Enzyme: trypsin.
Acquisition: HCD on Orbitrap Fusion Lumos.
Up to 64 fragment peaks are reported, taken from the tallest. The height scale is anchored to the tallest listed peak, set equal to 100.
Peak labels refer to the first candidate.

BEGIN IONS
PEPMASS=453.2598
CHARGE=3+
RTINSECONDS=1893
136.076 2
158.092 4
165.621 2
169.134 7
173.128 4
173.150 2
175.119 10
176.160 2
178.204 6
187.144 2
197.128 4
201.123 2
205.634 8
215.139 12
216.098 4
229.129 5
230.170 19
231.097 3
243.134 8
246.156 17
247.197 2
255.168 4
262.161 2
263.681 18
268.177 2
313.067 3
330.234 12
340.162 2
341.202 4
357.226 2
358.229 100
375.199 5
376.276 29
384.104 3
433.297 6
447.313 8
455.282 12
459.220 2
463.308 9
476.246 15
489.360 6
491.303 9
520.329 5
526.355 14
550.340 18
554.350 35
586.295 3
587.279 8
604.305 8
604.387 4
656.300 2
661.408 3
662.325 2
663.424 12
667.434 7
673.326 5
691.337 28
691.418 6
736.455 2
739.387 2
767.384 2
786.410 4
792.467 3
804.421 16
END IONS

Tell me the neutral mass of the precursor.
1356.758 Da [(m/z − 1.00728) × 3].

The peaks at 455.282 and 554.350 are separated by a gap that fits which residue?
The match is valine (V): gap 99.068, residue mass 99.068.

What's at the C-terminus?
R, arginine.

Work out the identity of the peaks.
* 175.119 = y1
* 246.156 = y2
* 375.199 = y3
* 476.246 = y4
* 604.305 = y5
* 691.337 = y6
* 804.421 = y7
* 358.229 = b1
* 455.282 = b2
* 554.350 = b3
* 667.434 = b4
* 158.092 = y1-NH3
* 229.129 = y2-NH3
* 459.220 = y4-NH3
* 586.295 = y5-H2O
* 587.279 = y5-NH3
* 673.326 = y6-H2O
* 786.410 = y7-H2O
* 736.455 = b5-H2O
* 330.234 = a1
* 526.355 = a3
* 169.134 = PV-CO internal
* 173.128 = LS-CO internal
* 197.128 = PV internal
* 201.123 = LS internal
* 216.098 = SQ internal
* 231.097 = TE internal
* 230.170 = intact tag

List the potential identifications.
1. (+229.16)-QPVLSQTEAR, 99%

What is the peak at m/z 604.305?
m/z 604.305: y5, the last 5 residues (QTEAR), charge 1+.

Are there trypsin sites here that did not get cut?
No.